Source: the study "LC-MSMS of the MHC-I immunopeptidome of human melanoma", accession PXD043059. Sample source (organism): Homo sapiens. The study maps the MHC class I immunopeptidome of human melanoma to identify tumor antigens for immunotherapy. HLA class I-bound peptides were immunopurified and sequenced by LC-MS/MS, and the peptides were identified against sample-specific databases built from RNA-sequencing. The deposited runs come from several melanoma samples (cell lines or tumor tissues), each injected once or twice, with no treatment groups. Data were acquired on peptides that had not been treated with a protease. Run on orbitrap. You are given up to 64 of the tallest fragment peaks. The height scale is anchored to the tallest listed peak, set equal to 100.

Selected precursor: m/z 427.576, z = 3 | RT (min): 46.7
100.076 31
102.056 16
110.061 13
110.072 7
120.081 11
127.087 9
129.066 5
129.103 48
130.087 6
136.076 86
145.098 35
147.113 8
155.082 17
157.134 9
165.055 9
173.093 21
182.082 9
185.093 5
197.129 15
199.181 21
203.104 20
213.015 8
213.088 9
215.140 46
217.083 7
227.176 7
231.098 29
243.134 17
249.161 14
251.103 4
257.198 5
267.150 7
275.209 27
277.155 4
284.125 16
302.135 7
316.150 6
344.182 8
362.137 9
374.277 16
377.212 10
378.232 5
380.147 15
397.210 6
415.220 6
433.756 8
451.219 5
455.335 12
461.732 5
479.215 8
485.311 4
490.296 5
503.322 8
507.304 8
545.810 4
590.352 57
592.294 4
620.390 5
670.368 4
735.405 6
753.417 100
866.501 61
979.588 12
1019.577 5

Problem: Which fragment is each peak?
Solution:
147.113  y1
275.209  y2
374.277  y3
503.322  y4
590.352  y5
753.417  y6
377.212  y6(2+)
866.501  y7
433.756  y7(2+)
979.588  y8
490.296  y8(2+)
173.093  b2
302.135  b3
415.220  b4
129.103  y1-18
130.087  y1-17
257.198  y2-18
485.311  y4-18
735.405  y6-18
545.810  y9-18(2+)
155.082  b2-18
284.125  b3-18
397.210  b4-18
145.098  a2
199.181  internal II-28
203.104  internal TE-28
213.088  internal TE-18
215.140  internal EI-28
217.083  internal SE
227.176  internal II
231.098  internal TE
243.134  internal EI
249.161  internal IY-28
251.103  internal YS
277.155  internal IY
316.150  internal SEV
344.182  internal TEI
362.137  internal YSE-18
380.147  internal YSE
479.215  internal YSEV
102.056  imm(E)
136.076  imm(Y)

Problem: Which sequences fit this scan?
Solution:
1) ATEIIYSEVKK (almost certain)